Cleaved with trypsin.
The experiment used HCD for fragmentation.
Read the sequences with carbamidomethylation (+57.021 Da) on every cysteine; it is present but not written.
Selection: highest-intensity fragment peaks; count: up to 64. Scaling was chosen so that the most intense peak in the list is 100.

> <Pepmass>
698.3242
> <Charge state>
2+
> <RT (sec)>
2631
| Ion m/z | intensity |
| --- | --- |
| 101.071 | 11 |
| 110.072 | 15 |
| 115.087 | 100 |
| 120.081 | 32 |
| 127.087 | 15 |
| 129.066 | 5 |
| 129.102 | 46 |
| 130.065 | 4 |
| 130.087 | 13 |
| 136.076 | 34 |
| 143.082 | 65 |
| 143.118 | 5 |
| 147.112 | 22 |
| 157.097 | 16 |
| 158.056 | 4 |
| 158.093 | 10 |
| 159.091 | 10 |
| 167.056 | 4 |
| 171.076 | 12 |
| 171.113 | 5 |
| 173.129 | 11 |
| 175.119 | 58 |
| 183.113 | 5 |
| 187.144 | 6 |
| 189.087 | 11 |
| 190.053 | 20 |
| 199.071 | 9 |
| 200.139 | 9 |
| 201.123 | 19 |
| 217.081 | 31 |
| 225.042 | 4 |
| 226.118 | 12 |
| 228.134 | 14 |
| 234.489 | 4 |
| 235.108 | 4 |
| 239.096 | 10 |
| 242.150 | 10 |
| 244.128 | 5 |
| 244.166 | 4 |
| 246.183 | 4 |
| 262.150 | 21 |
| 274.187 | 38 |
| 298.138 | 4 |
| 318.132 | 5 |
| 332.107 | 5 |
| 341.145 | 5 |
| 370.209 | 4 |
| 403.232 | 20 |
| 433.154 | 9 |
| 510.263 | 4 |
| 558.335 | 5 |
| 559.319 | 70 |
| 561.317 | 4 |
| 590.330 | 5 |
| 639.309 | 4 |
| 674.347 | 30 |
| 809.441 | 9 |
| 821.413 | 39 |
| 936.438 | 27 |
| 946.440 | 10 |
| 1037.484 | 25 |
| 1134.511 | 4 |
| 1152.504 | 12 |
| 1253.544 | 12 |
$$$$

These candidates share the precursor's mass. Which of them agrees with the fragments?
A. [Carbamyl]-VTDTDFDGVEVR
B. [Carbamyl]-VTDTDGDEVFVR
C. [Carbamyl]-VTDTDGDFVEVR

Candidate A. In terms of matched b and y ions, the counts are 12 for A, 9 for B and 10 for C.

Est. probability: 0.99
Identified fragments: 115.087 is a1 | 120.081 is F immonium | 129.102 is int(GV-CO) | 143.082 is b1 | 157.097 is int(GV) | 158.093 is y1-NH3 | 175.119 is y1 | 189.087 is int(TD-CO) | 199.071 is int(TD-H2O) | 217.081 is int(TD) | 226.118 is b2-H2O | 244.128 is b2 | 274.187 is y2 | 332.107 is int(DTD) | 341.145 is b3-H2O | 403.232 is y3 | 433.154 is int(TDTD) | 559.319 is y5 | 674.347 is y6 | 821.413 is y7 | 936.438 is y8 | 1037.484 is y9 | 1134.511 is y10-H2O | 1152.504 is y10 | 1253.544 is y11